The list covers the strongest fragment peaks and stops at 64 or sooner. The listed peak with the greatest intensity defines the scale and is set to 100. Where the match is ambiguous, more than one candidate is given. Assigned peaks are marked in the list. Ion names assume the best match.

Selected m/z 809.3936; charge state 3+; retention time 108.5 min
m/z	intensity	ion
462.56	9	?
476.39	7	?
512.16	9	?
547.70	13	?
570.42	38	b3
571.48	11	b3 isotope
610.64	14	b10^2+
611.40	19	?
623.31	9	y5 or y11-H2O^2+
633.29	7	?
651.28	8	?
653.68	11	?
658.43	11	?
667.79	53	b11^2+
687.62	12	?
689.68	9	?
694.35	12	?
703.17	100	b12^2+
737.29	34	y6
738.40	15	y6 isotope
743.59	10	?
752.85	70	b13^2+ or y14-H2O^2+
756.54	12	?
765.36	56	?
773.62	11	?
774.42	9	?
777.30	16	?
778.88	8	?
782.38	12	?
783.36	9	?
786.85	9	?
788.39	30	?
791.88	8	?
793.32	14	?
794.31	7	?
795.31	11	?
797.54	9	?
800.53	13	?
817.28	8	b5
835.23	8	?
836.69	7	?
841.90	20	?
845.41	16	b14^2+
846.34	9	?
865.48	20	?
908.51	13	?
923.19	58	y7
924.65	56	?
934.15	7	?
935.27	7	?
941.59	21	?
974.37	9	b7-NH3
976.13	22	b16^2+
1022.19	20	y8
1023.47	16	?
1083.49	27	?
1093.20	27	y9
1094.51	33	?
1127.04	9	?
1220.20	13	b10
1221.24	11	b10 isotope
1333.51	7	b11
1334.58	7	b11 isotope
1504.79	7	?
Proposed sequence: [+229.1629]-QLVSC[+57.0215]SSDGGIAVWNM[+15.9949]DVSR (confidence 90%)
Modifications: a TMT 6/10/11-plex tag on the N-terminus, carbamidomethylation on C5 and oxidation on M16
Chemical formula: C98[13C]4H165N28[15N]O35S2
Backbone bonds with an ion: 8 of 19
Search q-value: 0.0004
From protein: WD repeat and FYVE domain-containing protein 1 (WDFY1, Q8IWB7)
Residues: 256-275
Organism: Homo sapiens
Stretches of unproven order: Q1-V3, S4-C5, S6-G10, N15-M16, D17-R20

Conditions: Sample origin: Homo sapiens. Protease: trypsin. The spectra come from Orbitrap Fusion, and fragmentation was by CID. Fragment masses are of low resolution, good to about 0.5 m/z.